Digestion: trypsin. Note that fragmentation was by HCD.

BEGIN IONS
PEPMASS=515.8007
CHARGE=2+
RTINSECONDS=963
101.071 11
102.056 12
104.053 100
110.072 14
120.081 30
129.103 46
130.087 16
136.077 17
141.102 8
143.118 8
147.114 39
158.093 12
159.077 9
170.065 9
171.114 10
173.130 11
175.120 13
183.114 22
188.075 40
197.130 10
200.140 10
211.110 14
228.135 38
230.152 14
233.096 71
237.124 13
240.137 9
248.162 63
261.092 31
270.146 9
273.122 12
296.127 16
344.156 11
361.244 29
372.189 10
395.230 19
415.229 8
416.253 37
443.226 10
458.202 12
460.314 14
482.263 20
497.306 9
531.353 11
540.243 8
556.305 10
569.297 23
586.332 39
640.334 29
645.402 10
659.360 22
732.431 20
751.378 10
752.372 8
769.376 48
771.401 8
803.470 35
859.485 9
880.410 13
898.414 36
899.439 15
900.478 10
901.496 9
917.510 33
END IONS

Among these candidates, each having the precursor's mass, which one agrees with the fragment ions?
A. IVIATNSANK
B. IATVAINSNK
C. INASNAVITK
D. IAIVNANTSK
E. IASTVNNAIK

C, peptide INASNAVITK. Number of matched b and y ions: 2 for A, 2 for B, 10 for C, 2 for D and 3 for E.

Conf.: 0.99
Interpreted peaks: 129.103 = y1-H2O, 130.087 = y1-NH3, 147.114 = y1, 200.140 = a2, 211.110 = b2-NH3, 228.135 = b2, 230.152 = y2-H2O, 248.162 = y2, 273.122 = int. NAS, 344.156 = int. ASNA, 361.244 = y3, 372.189 = int. SNAV, 460.314 = y4, 531.353 = y5, 645.402 = y6, 732.431 = y7, 803.470 = y8, 900.478 = y9-NH3, 917.510 = y9
Probably mixed in: MEEASSFTK (2+), giving 261.092 = b2, 395.230 = y3, 482.263 = y4, 569.297 = y5, 640.334 = y6, 769.376 = y7